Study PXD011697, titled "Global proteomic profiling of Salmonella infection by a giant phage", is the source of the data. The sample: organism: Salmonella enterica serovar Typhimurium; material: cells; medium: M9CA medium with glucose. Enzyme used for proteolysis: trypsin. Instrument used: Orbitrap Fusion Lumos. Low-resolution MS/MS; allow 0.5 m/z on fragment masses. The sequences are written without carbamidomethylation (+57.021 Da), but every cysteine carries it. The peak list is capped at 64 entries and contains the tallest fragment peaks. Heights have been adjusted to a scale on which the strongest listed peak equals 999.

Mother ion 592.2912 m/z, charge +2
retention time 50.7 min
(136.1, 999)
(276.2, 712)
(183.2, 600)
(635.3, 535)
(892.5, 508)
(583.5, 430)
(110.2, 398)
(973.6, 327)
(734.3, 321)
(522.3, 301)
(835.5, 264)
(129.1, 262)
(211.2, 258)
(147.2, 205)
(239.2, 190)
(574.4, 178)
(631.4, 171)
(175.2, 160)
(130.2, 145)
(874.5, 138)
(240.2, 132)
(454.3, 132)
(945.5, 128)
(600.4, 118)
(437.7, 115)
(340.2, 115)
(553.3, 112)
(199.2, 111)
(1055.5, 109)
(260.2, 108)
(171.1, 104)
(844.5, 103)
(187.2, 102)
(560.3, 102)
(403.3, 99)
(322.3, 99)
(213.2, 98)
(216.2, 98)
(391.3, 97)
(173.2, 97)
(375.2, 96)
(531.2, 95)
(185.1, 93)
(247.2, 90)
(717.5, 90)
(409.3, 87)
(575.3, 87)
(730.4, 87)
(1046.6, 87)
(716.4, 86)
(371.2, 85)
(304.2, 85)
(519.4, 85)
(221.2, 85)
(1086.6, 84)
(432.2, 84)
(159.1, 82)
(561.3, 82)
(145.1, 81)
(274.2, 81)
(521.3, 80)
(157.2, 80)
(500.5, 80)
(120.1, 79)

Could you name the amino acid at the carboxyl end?
The residue is arginine (R).

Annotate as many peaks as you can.
  175.2 y1
  276.2 y2
  391.3 y3
  522.3 y4
  635.3 y5
  734.3 y6
  835.5 y7
  892.5 y8
  1055.5 y9
  129.1 b2
  157.2 y1-18
  716.4 y6-18
  274.2 b3-18
  432.2 b5-18
  531.2 b6-18
  521.3 a6
  583.5 precursor-18^2
  136.1 imm(Y)

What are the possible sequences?
GAYGTVIMDTR
Estimated probability: 99%

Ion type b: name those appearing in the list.
b2.